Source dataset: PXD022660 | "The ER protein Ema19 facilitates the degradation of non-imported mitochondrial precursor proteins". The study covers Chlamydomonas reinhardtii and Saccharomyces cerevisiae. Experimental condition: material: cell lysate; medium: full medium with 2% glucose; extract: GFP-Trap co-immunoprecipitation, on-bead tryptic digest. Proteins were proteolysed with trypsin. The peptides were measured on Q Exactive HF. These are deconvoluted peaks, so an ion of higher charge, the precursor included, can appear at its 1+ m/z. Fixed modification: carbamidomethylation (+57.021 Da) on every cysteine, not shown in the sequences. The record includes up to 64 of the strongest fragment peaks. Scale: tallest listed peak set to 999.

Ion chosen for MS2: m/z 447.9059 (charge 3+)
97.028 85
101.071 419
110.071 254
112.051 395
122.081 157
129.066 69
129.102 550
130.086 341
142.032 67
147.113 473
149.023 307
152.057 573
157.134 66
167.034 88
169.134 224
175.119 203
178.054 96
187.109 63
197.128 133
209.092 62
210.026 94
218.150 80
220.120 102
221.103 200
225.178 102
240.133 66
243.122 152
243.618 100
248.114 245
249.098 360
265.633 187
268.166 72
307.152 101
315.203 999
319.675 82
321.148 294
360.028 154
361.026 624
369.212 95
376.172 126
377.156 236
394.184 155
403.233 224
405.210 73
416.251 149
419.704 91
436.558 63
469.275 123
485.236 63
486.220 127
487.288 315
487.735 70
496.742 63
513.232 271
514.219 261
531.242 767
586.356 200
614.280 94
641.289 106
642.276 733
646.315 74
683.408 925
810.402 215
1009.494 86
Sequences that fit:
  QHQHQPVATPAK (0.99)
Mods: none
Share of listed intensity explained: 63%
Bond coverage: 9 of 11
Protein's organism: Saccharomyces cerevisiae
Precursor neutral mass: 1340.696 Da
Ions assigned:
97.028 85 none
101.071 419 a1
110.071 254 H immonium
112.051 395 none
122.081 157 none
129.066 69 none
129.102 550 y1-H2O
130.086 341 y1-NH3
142.032 67 none
147.113 473 y1
149.023 307 none
152.057 573 none
157.134 66 none
167.034 88 none
169.134 224 internal-PV-CO
175.119 203 none
178.054 96 none
187.109 63 none
197.128 133 internal-PV
209.092 62 none
210.026 94 none
218.150 80 y2
220.120 102 none
221.103 200 none
225.178 102 none
240.133 66 none
243.122 152 none
243.618 100 none
248.114 245 b2-H2O
249.098 360 b2-NH3
265.633 187 none
268.166 72 internal-PVA
307.152 101 none
315.203 999 y3
319.675 82 none
321.148 294 b5-H2O^2
360.028 154 none
361.026 624 none
369.212 95 internal-PVAT
376.172 126 b3-H2O
377.156 236 b3-NH3
394.184 155 b3
403.233 224 none
405.210 73 none
416.251 149 y4
419.704 91 b7-NH3^2
436.558 63 none
469.275 123 y5-H2O
485.236 63 none
486.220 127 none
487.288 315 y5
487.735 70 none
496.742 63 none
513.232 271 b4-H2O
514.219 261 b4-NH3
531.242 767 b4
586.356 200 y6
614.280 94 none
641.289 106 b5-H2O
642.276 733 b5-NH3
646.315 74 none
683.408 925 y7
810.402 215 none
1009.494 86 b9-H2O